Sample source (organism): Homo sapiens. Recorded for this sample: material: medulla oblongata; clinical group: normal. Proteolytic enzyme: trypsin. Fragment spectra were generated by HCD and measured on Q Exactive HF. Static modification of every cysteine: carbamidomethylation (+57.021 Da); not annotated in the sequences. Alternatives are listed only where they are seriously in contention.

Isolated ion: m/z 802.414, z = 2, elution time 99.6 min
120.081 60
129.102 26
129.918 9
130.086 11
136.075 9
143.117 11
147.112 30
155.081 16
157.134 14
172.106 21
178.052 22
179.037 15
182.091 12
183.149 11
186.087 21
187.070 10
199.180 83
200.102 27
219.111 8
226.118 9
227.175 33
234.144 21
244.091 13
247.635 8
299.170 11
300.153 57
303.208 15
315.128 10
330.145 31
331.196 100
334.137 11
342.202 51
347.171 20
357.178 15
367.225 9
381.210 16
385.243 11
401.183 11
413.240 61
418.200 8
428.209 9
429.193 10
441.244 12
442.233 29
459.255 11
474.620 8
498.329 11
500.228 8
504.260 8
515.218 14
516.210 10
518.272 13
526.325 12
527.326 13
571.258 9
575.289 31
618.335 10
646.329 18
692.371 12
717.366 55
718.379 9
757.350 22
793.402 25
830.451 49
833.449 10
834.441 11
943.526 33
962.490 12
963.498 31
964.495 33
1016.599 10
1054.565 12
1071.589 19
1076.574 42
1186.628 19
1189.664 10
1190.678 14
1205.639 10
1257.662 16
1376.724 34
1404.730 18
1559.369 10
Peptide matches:
1) QAFADQLIAAGHYAK | 0.99
Modifications: none
Theoretical neutral mass: 1602.8154 Da
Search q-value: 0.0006
Neutral mass: 1602.813 Da
Peptide ends: one end was not made by the enzyme
Stretches of unproven order: Q1-A2, Y13-A14
Fragment annotation:
* 120.081 = F immonium
* 129.102 = y1-18
* 130.086 = y1-17
* 136.075 = Y immonium
* 147.112 = y1
* 172.106 = a2
* 182.091 = b2-18
* 200.102 = b2
* 315.128 = internal ADQ
* 330.145 = b3-17
* 334.137 = internal FAD
* 347.171 = b3
* 357.178 = internal DQL
* 381.210 = y3
* 401.183 = b4-17
* 515.218 = b5-18
* 516.210 = b5-17
* 518.272 = y4
* 575.289 = y5
* 646.329 = y6
* 717.366 = y7
* 757.350 = b7-17
* 793.402 = parent-18(2+)
* 830.451 = y8
* 943.526 = y9
* 1054.565 = y10-17
* 1071.589 = y10
* 1186.628 = y11
* 1257.662 = y12
* 1404.730 = y13